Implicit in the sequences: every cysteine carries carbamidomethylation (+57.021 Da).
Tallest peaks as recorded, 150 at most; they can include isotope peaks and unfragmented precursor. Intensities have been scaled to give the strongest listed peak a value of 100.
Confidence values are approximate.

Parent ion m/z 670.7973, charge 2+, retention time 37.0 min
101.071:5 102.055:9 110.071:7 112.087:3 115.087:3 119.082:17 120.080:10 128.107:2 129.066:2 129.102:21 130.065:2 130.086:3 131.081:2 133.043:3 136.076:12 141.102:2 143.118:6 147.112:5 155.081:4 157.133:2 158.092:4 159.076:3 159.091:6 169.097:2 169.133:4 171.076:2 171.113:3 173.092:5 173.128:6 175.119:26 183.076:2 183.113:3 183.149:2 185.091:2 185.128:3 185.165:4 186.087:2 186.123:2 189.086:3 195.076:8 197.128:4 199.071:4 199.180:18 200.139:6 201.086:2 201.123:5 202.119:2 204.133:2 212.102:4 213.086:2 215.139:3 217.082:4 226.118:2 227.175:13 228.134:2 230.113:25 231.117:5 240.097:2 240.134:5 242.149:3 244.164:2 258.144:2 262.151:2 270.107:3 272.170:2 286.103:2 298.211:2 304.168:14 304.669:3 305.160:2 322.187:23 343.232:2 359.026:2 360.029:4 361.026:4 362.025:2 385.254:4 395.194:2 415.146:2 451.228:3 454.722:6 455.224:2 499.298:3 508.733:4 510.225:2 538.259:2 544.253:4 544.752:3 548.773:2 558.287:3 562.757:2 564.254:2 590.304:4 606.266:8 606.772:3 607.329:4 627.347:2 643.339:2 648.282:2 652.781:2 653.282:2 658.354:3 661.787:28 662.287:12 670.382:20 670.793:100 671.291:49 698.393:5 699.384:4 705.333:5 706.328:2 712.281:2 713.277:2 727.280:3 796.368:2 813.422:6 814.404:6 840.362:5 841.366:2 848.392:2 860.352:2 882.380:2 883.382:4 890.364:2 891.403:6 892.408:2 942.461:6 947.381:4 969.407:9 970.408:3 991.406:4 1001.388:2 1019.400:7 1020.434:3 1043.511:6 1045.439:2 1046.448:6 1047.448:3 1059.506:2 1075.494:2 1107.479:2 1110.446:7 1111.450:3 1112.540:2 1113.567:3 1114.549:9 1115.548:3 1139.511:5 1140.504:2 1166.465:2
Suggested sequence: ESSEWDREFR [0.99]
Formula: C57H81N17O21
Calculated mass: 1339.5793 Da
Precursor mass error: +0.6 ppm
Intensity explained: 40%
Cleavages seen: 6 of 9
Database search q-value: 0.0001
Precursor neutral mass: 1339.580 Da
Residues the ladder does not order: E1-S2, S3-E4, W5-D6
Ion assignments: 102.055 -> a1; 112.087 -> immonium R-NH3; 120.080 -> immonium F; 158.092 -> y1-NH3; 159.091 -> immonium W; 175.119 -> y1; 189.086 -> a2; 199.071 -> b2-H2O; 217.082 -> b2; 286.103 -> b3-H2O; 305.160 -> y2-NH3; 322.187 -> y2; 415.146 -> b4-H2O; 451.228 -> y3; 454.722 -> y6²⁺; 455.224 -> y6²⁺ iso1; 562.757 -> y8²⁺; 590.304 -> y4-NH3; 607.329 -> y4; 661.787 -> parent-H2O²⁺; 662.287 -> parent-H2O²⁺ iso1; 670.793 -> parent²⁺; 671.291 -> parent²⁺ iso1; 705.333 -> y5-NH3; 890.364 -> b7; 891.403 -> y6-NH3; 892.408 -> y6-NH3 iso1; 991.406 -> a8; 1001.388 -> b8-H2O; 1019.400 -> b8; 1107.479 -> y8-NH3; 1166.465 -> b9

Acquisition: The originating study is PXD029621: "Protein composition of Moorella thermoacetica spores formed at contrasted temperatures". Source species: Moorella thermoacetica ATCC 39073. Conditions of this sample: strain: ATCC 39073; material: spores; treatment: sporulation at 55 °C; medium: meat liver agar; extract: total spore protein extract. The proteins underwent trypsin digestion. Measured on Exactive Plus (HCD).